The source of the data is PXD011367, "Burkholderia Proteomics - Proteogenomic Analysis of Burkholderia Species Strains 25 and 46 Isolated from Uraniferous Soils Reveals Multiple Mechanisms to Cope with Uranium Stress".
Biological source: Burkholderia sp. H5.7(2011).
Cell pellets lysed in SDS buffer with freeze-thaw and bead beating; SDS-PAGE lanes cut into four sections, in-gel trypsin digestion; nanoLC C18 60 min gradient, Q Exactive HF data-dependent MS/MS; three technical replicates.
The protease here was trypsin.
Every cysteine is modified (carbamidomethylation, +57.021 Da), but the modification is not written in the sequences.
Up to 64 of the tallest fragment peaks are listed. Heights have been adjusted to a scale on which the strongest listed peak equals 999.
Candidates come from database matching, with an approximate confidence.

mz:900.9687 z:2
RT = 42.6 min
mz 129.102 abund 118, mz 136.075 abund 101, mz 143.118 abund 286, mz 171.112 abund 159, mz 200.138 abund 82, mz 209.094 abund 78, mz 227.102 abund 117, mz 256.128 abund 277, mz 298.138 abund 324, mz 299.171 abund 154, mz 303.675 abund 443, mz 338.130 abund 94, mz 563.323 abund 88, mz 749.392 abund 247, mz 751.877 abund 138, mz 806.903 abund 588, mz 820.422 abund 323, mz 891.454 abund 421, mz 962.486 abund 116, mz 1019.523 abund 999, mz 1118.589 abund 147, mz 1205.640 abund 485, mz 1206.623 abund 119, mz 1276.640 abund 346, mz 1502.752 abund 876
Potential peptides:
1. AVQPEASVGAAAGEFGLAR: near certain, 99%
PTMs: none
Molecular formula: C78H125N23O26
Theoretical neutral mass: 1799.9166 Da
Matched intensity: 82%
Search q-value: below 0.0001
Stretches of unproven order: A1-V2, P4-E5, G13-E14, F15-R19
Explained peaks: 143.118 = a2 | 171.112 = b2 | 227.102 = int. PE | 298.138 = int. PEA | 299.171 = b3 | 563.323 = y5 | 749.392 = y7 | 751.877 = y16 2+ | 806.903 = y17-H2O 2+ | 820.422 = y8 | 891.454 = y9 | 962.486 = y10 | 1019.523 = y11 | 1118.589 = y12 | 1205.640 = y13 | 1276.640 = y14 | 1502.752 = y16